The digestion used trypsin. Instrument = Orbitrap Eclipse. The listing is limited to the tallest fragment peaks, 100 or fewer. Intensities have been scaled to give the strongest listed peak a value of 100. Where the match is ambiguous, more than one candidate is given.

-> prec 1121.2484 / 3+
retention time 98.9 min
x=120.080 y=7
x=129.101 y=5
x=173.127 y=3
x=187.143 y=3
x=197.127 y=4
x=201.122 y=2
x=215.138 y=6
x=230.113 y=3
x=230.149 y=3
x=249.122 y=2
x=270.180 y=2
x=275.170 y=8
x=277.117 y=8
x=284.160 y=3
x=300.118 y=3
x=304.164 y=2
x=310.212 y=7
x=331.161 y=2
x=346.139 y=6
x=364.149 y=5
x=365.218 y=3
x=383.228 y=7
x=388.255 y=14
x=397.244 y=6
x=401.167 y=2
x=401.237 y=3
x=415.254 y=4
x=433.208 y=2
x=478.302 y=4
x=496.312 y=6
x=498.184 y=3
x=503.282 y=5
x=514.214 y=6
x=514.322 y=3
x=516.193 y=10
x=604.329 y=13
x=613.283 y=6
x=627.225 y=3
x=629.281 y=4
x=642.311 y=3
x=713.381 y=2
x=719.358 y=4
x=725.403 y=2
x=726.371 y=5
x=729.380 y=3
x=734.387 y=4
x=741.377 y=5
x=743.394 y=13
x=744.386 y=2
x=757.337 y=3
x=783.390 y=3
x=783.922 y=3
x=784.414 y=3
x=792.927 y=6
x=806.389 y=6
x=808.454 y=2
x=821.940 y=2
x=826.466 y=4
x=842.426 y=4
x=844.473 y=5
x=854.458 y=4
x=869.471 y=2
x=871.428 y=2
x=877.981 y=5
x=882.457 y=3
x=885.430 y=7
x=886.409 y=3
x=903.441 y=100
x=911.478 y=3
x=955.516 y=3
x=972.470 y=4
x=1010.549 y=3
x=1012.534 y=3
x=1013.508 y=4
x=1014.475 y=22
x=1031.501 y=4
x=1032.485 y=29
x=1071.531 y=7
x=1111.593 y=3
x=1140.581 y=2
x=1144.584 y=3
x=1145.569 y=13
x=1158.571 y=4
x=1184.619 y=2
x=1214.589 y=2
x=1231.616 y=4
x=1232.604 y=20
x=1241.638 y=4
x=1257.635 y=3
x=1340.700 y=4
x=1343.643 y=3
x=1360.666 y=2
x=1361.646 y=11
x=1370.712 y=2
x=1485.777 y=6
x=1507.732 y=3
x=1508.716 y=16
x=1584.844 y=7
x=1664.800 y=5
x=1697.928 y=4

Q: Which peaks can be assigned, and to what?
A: 120.08 immonium F, 129.10 y1-H2O, 187.14 a2, 197.13 b2-H2O, 201.12 y2-NH3, 215.14 b2, 230.11 internal TQ, 230.15 internal TK, 249.12 internal FE-CO, 270.18 internal VIG, 275.17 y3, 277.12 internal FE, 300.12 internal PSD, 304.16 internal GVF, 310.21 b3-H2O, 331.16 internal TQT, 346.14 internal FES-H2O, 364.15 internal FES, 388.26 y4, 397.24 b4-H2O, 401.17 internal PSDT, 401.24 internal TLSV, 415.25 b4, 433.21 internal GVFE, 496.31 b5-H2O, 503.28 y5, 514.21 internal PETGE, 514.32 b5, 516.19 internal PSDTD, 604.33 y6, 613.28 internal PETGEV, 629.28 internal PSDTDL, 719.36 y7, 734.39 b14-H2O 2+, 743.39 b14 2+, 783.92 b15-H2O 2+, 784.41 b15-NH3 2+, 792.93 b15 2+, 806.39 y8, 826.47 b8-H2O, 844.47 b8, 869.47 b17-NH3 2+, 877.98 b17 2+, 885.43 y9-H2O, 886.41 y9-NH3, 903.44 y9, 1014.48 y10-H2O, 1032.49 y10, 1145.57 y11, 1214.59 y12-H2O, 1232.60 y12, 1343.64 y13-H2O, 1361.65 y13, 1485.78 b14, 1508.72 y14, 1584.84 b15, 1664.80 y16, 1697.93 b16

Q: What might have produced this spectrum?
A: ITLSVTQTKPETGEVIGVFESIQ[Deamidated]PSDTDLGAK, highly likely, 95%

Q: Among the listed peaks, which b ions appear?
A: b2, b4, b5, b8, b14, b15, b16 and b17.

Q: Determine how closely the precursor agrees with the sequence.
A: The error is +1.4 ppm relative to the theoretical m/z of 1121.2469.

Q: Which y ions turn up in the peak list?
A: y3, y4, y5, y6, y7, y8, y9, y10, y11, y12, y13, y14 and y16.

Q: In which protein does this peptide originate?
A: Oxygen-evolving enhancer protein 1, chloroplastic (PSBO, P14226, Pisum sativum), residues 281 to 312; it is shared, with other genes numbering 1.